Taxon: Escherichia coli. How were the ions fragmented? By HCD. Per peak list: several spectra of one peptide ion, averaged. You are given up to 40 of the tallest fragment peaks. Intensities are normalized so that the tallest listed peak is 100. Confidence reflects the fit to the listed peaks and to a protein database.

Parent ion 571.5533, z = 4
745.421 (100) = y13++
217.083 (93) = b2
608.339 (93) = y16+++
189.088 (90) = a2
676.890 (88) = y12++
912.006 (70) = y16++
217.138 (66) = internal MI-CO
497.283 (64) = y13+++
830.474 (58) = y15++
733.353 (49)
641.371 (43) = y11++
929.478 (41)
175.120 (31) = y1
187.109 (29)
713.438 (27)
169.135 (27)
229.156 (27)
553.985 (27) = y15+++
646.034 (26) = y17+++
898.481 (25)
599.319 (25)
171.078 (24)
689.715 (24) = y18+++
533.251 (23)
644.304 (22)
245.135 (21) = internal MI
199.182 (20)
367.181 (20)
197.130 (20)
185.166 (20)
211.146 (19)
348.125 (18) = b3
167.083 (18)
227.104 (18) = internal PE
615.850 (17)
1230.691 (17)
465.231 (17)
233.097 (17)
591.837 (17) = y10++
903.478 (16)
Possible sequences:
1. SEMIYGIHAVQALLERAPER (prob. 0.90)
Modifications: none; Molecular formula: C100H163N29O30S; Calculated monoisotopic mass: 2282.1841 Da; Explained intensity: 65%; Backbone bonds with an ion: 9 of 19; From protein: 23S rRNA (guanosine-2'-O-)-methyltransferase RlmB (rlmB, P63177); Position in protein: 2-21; Species: Escherichia coli